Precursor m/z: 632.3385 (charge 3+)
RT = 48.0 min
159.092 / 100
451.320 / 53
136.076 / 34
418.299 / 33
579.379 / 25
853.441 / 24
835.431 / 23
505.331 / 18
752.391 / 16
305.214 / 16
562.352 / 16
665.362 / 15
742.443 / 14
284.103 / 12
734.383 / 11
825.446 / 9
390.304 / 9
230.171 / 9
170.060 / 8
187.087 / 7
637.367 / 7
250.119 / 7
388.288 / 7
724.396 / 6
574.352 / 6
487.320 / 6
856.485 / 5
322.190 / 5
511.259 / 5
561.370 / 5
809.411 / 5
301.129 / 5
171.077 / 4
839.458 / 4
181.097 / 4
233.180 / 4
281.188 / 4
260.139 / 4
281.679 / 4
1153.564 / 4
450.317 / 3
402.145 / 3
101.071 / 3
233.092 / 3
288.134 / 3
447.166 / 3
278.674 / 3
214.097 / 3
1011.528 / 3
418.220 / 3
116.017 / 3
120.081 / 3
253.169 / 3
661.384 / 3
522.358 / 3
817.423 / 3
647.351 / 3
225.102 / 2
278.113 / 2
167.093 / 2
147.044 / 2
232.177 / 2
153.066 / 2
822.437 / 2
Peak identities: imm(W) 159.092, y1 451.320, imm(Y) 136.076, b1 418.299, y2 579.379, b5 853.441, b5-H2O 835.431, b2 505.331, b4 752.391, cleaved tag 305.214, y2-NH3 562.352, b3 665.362, y3 742.443, b4-H2O 734.383, a5 825.446, a1 390.304, a3 637.367, int. NY-CO 250.119, a4 724.396, b2-H2O 487.320, y4 856.485, y2-H2O 561.370, int. WN 301.129, y4-NH3 839.458, int. TW-CO 260.139, y2-NH3^2+ 281.679, b7 1153.564, imm(Q) 101.071, int. TW 288.134, b3-H2O 647.351, int. NY 278.113
Proposed peptide: (tmtpro)-LSC(cam)STWNYQK(tmtpro) [0.99]
Modified residues: a TMTpro tag on the N-terminus, carbamidomethylation on C3 and a TMTpro tag on K10; Formula: C72[13C]14H133N17[15N]4O24S; Precursor error: +1.7 ppm; Explained intensity: 79%; Bond coverage: 9 of 9; Protein: WD repeat-containing protein 36 (WDR36, Q8NI36); Protein positions: 412-421; Organism: Homo sapiens

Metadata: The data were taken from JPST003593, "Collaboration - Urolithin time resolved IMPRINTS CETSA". The specimen is from Homo sapiens. Sample conditions: strain: HEK293; material: cells; fraction: 18. Proteins were digested with trypsin. Mass spectrometer: Q Exactive. Fragmentation method: HCD.